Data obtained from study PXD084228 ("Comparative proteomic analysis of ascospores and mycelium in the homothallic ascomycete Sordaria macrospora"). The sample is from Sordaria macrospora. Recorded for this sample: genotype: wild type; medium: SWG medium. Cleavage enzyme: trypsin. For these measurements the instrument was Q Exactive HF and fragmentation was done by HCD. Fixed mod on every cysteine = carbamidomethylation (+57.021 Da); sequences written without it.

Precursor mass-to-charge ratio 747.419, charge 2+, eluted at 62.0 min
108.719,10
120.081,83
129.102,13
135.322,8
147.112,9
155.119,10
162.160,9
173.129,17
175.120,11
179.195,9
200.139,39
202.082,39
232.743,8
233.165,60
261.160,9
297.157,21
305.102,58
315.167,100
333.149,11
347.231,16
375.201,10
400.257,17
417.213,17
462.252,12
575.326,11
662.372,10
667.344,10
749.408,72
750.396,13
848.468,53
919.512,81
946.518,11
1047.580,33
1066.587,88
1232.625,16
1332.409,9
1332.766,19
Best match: ISNLFAVSSLDSLK (0.99)
Modified residues: none
Molecular formula: C67H112N16O22
Calculated mass: 1492.8137 Da
Intensity explained: 69%
Bond coverage: 9 of 13
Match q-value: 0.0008
Measured neutral mass: 1492.823 Da
Identified fragments:
147.112 y1
347.231 y3
462.252 y4
662.372 y6
749.408 y7
375.201 y7++
848.468 y8
919.512 y9
1066.587 y10
315.167 b3
575.326 b5
129.102 y1-H2O
297.157 b3-H2O
173.129 a2
202.082 internal-SN
233.165 internal-LF-CO
261.160 internal-LF
120.081 imm. F